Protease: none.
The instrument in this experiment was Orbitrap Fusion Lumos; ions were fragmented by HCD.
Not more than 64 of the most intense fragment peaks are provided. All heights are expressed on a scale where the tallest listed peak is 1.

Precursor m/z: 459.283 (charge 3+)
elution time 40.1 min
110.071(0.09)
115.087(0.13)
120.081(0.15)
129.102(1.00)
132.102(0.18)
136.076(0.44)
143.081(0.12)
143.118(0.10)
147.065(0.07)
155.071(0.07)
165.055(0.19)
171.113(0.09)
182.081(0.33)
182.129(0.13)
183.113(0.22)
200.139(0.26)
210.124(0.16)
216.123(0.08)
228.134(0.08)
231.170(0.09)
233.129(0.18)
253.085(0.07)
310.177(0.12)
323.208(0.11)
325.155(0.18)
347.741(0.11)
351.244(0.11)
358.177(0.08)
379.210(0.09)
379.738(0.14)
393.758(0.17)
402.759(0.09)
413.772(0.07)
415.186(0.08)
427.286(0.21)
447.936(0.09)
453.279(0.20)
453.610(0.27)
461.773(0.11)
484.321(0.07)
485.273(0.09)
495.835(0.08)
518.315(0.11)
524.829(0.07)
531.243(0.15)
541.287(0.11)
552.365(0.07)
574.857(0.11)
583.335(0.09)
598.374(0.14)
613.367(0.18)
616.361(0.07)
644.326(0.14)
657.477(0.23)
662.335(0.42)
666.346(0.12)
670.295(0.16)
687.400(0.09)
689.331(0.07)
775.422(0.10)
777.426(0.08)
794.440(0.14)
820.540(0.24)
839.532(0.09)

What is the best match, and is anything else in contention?
QVILKKGDIAKY
Confidence: 99%
Next best: none

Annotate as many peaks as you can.
ion	m/z
imm Y	136.076
y1	182.081
a2	200.139
b2-H2O	210.124
b2	228.134
y2	310.177
b3-H2O	323.208
p-H2O+++	453.279
p-NH3+++	453.610
y8++	461.773
y9++	518.315
b10-H2O++	524.829
y10++	574.857
y6	666.346
y7	794.440